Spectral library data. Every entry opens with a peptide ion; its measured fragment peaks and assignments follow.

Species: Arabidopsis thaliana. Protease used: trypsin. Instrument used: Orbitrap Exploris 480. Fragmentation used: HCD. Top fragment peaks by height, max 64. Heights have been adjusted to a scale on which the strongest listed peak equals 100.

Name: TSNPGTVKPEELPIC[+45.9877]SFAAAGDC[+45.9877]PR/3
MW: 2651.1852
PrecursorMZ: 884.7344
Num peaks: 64
120.081 33 imm(F)
129.103 26
136.076 14
143.082 8 internal AA
147.113 11
159.092 10
161.093 6 a2
175.120 13 y1
183.150 41 internal LP-CO
189.088 6 b2
199.180 6
201.124 7 internal TV
211.144 31 internal LP
212.104 6 internal NP
219.113 6 internal FA
227.284 9
227.299 41
238.120 7 internal PGT-H2O
255.146 13 y2-NH3
256.131 6 internal PGT
272.173 8 y2
303.131 10 b3
327.204 7
337.188 8 internal KPE-H2O
355.199 10 internal KPE
356.147 13 internal PEE
360.144 16 internal PIC[+45.9877]
421.170 44 y3
429.164 14
447.173 8 internal PIC[+45.9877]S
469.230 16 internal PEEL
483.296 16 internal PGTVK
524.790 6
536.197 7 y4
593.219 50 y5
597.326 29
613.327 7
618.313 6
618.820 7
639.309 8 b7-H2O
657.325 12 b7
664.256 65 y6
675.852 10 b13++
676.352 13 b13++ 13C
700.788 7
735.294 97 y7
806.331 100 y8
838.435 13
847.449 6
934.471 16
951.520 35
953.403 32 y9
1040.432 45 y10
1043.496 6
1102.551 9
1140.558 13 b11
1175.547 7 y22++
1176.043 11 y22++ 13C
1189.431 76 y11
1253.641 52 b12
1302.520 18 y12
1399.565 36 y13
1463.784 9 b14
1867.778 9 y17
How sure: 0.99

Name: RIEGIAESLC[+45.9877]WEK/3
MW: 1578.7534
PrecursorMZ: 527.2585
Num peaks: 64
120.081 93
129.103 30 y1-H2O
130.066 13
130.087 14 y1-NH3
132.081 11
136.076 14
141.103 50
147.113 28 y1
159.092 38 imm(W)
173.093 17
173.129 16
175.120 10
187.072 9
187.088 11
187.145 8
199.181 12
201.088 16
201.124 11
207.113 49
215.139 16
227.287 16
227.303 25
234.124 11
235.108 23
243.135 16
258.146 17 y2-H2O
271.178 9
272.177 27
276.156 17 y2
286.680 27
301.114 17
303.175 12
318.146 21
336.085 10
336.156 19
399.236 10 b3
444.258 13
448.186 8
456.258 81 b4
462.235 26 y3
475.301 9
541.347 47 a5
569.342 89 b5
572.353 100
605.342 89
611.234 60 y4
612.383 21 a6
640.380 59 b6
641.318 11
657.358 8
687.378 25
718.425 11
724.317 16 y5
769.422 24 b7
811.350 36 y6
811.435 11
819.474 37
828.342 9
834.449 28
838.443 15 b8-H2O
856.455 12 b8
922.383 12 y7-H2O
940.390 13 y7
981.523 9
How sure: 0.99

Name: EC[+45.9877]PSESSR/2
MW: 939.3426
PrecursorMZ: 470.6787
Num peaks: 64
120.081 3
122.010 4
126.055 1
128.071 4
129.103 7
130.087 2
140.017 11
141.103 2
147.113 3
157.098 13 internal PS-CO
158.028 3
158.093 2 y1-NH3
167.082 5 internal PS-H2O
171.077 2
175.119 11 y1
181.061 2
185.039 18
185.093 13 internal PS
189.088 3 internal SE-CO
203.049 24
204.135 3
213.124 1
217.083 4 internal SE
219.062 1
221.104 1
227.296 6
233.042 9
239.115 4
245.125 1 y2-NH3
249.100 1
251.053 37 a2
253.119 2
261.037 4 b2-H2O
262.152 5 y2
267.110 7
279.047 5 b2
296.126 2 internal PSE-H2O
314.136 2 internal PSE
322.655 7 y6-H2O++
331.660 96 y6++
349.184 25 y3
362.184 2
380.195 2
401.168 2 internal PSES
414.207 1
427.113 2
437.672 1
447.222 3
460.216 3 y4-H2O
478.227 29 y4
547.250 8 y5-H2O
559.259 1
561.338 3
565.259 98 y5
575.243 7
644.299 5 y6-H2O
645.286 5 y6-NH3
662.312 100 y6
674.421 11
723.350 3
727.396 1
730.349 2
803.465 9
811.310 2 y7
How sure: 0.99

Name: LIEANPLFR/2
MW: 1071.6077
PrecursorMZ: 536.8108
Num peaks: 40
120.081 3 imm(F)
129.103 7
130.065 1
130.087 1
136.076 2
147.113 2
155.082 1
159.092 2
173.093 1 internal EA-CO
175.119 10 y1
183.077 2 internal EA-H2O
183.149 2 internal PL-CO
186.088 1 internal AN
197.129 1
199.181 68 a2
201.088 1 internal EA
211.144 2 internal PL
215.139 3 internal IE-CO
227.176 18 b2
227.291 3
243.134 4 internal IE
266.666 2 y4++
279.171 1
297.120 2 internal EAN-H2O
305.161 2 y2-NH3
306.661 1
314.172 1 internal IEA
315.130 2 internal EAN
322.188 4 y2
356.219 4 b3
394.173 1
515.299 7 y4-NH3
525.267 1
532.325 24 y4
629.342 2 y5-NH3
646.369 15 y5
717.405 33 y6
828.437 8 y7-H2O
846.448 100 y7
959.534 10 y8
How sure: 0.99

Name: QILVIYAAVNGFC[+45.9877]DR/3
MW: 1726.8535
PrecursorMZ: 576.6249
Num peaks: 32
120.081 7 imm(F)
133.387 7
136.076 36 imm(Y)
143.118 10
145.414 7
160.344 6
175.120 20 y1
227.296 100
235.110 7 internal YA
286.184 7
286.406 6
345.309 7
355.234 11 b3
417.916 8
429.535 6
439.148 7 y3
454.307 9 b4
473.551 7
499.612 7
515.327 9
567.388 14 b5
586.216 8 y4
643.235 30 y5
691.532 7
715.451 20
716.439 8
740.251 12 y6-NH3
757.276 55 y6
927.388 9 y8
1135.441 8
1185.522 9
1305.987 8
How sure: 0.99